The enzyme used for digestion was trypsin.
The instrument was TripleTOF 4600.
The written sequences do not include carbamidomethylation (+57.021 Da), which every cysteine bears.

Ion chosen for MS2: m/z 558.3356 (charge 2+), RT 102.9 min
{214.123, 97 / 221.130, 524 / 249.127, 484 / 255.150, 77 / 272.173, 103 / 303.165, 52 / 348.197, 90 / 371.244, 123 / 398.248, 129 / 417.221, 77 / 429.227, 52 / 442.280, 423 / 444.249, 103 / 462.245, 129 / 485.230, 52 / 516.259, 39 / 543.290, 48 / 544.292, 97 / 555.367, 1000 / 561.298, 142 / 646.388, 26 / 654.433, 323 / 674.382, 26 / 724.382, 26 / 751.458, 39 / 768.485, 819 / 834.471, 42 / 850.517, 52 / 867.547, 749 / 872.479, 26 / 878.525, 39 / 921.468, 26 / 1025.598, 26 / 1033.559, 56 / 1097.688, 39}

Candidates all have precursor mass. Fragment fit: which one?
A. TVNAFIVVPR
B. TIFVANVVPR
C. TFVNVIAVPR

C
Matching the b and y ions to the spectrum gives 2 for A, 2 for B and 11 for C.

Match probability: 0.99
Peak assignments: a2 (221.13) | b2 (249.13) | y2-NH3 (255.15) | y2 (272.17) | b3 (348.20) | y3 (371.24) | y4 (442.28) | b4 (462.25) | b5-H2O (543.29) | y5 (555.37) | b5 (561.30) | y6 (654.43) | b6 (674.38) | y7-NH3 (751.46) | y7 (768.49) | y8-NH3 (850.52) | y8 (867.55)